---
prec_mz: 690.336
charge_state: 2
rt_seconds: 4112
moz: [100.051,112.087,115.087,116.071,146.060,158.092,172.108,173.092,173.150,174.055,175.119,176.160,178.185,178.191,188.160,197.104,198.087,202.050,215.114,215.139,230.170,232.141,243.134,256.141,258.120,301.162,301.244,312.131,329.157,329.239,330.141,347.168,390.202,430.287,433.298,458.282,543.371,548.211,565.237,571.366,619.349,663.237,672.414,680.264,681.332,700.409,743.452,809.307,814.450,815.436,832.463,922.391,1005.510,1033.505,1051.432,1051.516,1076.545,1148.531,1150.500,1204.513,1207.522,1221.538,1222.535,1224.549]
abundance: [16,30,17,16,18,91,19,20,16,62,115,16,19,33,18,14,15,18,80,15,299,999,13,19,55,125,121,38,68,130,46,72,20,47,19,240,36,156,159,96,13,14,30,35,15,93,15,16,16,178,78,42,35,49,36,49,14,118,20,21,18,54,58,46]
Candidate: (tmt)-VELQC(cam)EC(cam)GR [fairly high]
Calculated monoisotopic mass: 1378.6536 Da | Matched intensity: 57% | Organism: Homo sapiens | Stretches of unproven order: Q4-C7
Interpreted peaks:
  175.119 y1
  232.141 y2
  809.307 y6
  922.391 y7
  1051.432 y8
  329.239 b1
  458.282 b2
  571.366 b3
  1148.531 b7
  158.092 y1-NH3
  215.114 y2-NH3
  663.237 y5-H2O
  301.244 a1
  430.287 a2
  543.371 a3
  681.332 precursor-H2O^2+
  215.139 internal EL-CO
  243.134 internal EL
  112.087 immonium R-NH3
  230.170 cleaved tag

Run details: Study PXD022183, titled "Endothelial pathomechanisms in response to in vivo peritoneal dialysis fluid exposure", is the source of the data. The sample is from Homo sapiens. Digested with trypsin. Instrument = Q Exactive; fragmentation = HCD.